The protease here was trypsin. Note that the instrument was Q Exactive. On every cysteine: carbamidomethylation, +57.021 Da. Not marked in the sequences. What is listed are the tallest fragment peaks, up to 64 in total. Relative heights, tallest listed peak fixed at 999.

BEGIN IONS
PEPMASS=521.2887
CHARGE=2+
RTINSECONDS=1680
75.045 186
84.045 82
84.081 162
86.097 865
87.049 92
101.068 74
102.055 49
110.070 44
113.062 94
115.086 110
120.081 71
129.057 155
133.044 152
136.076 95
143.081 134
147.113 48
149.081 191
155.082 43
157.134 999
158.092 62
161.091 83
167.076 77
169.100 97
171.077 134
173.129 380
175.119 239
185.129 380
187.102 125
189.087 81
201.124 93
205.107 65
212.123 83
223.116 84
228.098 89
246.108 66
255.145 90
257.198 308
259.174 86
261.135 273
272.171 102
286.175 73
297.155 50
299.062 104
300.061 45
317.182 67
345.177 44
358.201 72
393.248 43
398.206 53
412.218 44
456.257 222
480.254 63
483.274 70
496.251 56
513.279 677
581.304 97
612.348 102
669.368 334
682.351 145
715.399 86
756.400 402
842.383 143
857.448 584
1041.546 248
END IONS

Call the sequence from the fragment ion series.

Precursor m/z 521.2887, charge 2+, neutral mass 1040.563 Da.

y ions in order from the C-terminus, measured from water plus a proton (19.018):
y1 175.119: +156.101 = R
y2 272.171: +97.052 = P
y4 456.257: +184.086 = a gap (could be P + S, in either order)
y5 513.279: +57.022 = G
y6 612.348: +99.069 = V
y7 669.368: +57.020 = G
y8 756.400: +87.032 = S
y9 857.448: +101.048 = T
What is left from the last y ion to MH+: 184.12 = a gap (could be A + L/I, in either order)

b fragments, read from the N-terminus, starting with one proton (1.007):
b2 185.129: +184.122 = a gap (could be A + L/I, in either order)
b3 286.175: +101.046 = T

These singly charged ions give only part of the sequence: [184.122 Da]TSGVG[184.086 Da]PR.

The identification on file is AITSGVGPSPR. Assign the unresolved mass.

Gap 184.122 -> AI (184.121)
Gap 184.086 -> PS (184.085)
Calculated mass 1040.561 Da; observed 1040.563 Da.

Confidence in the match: high
Peak assignments:
m/z 86.097: L/I immonium
m/z 155.082: int GP
m/z 157.134: a2
m/z 158.092: y1-NH3
m/z 161.091: int TS-CO
m/z 171.077: int TS-H2O
m/z 175.119: y1
m/z 185.129: b2
m/z 189.087: int TS
m/z 228.098: int TSG-H2O
m/z 246.108: int TSG
m/z 255.145: y2-NH3
m/z 272.171: y2
m/z 286.175: b3
m/z 345.177: int TSGV
m/z 412.218: b5-H2O
m/z 456.257: y4
m/z 496.251: y5-NH3
m/z 513.279: y5
m/z 612.348: y6
m/z 669.368: y7
m/z 756.400: y8
m/z 857.448: y9